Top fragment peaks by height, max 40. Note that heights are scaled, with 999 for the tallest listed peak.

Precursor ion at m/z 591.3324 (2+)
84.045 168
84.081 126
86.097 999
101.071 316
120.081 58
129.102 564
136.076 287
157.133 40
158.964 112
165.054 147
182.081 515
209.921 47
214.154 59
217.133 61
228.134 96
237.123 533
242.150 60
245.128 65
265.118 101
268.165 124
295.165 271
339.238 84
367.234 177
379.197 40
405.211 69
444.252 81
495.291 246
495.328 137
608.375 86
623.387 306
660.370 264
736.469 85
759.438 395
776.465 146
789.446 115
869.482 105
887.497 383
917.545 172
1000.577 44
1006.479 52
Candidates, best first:
1. TYKPGLVQLY (confidence 99%)
Molecular formula: C57H88N12O15
Calculated mass: 1180.6492 Da
Mass error: +0.9 ppm
Explained intensity: 75%
Backbone bonds with an ion: 6 of 9
Specificity: one end was not made by the enzyme
Order not fixed by the main ion series: T1-Y2, P4-L6
Ion assignments:
- 84.045: Imm-Q-NH3
- 84.081: Imm-K-NH3
- 86.097: Imm-L/I
- 101.071: Imm-Q
- 136.076: Imm-Y
- 182.081: y1
- 214.154: int. QL-CO
- 228.134: int. VQ
- 237.123: a2
- 242.150: int. QL
- 265.118: b2
- 268.165: int. PGL
- 295.165: y2
- 367.234: int. PGLV
- 405.211: y3-H2O
- 444.252: b8++
- 495.291: int. PGLVQ
- 608.375: int. PGLVQL
- 660.370: b6
- 759.438: b7
- 789.446: y7
- 869.482: b8-H2O
- 887.497: b8
- 917.545: y8
- 1000.577: b9

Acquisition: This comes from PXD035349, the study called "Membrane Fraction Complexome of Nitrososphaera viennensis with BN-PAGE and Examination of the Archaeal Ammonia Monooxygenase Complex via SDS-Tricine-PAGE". Organism(s): Nitrososphaera viennensis EN76. Experimental condition: strain: EN76; material: membrane fraction; medium: freshwater medium with ammonium chloride and pyruvate; setting: continuous bioreactor culture; extract: n-dodecyl-beta-D-maltoside solubilised membrane proteins, gel bands. The protease here was trypsin. The instrument used was Q Exactive HF. These are deconvoluted peaks, so an ion of higher charge, the precursor included, can appear at its 1+ m/z.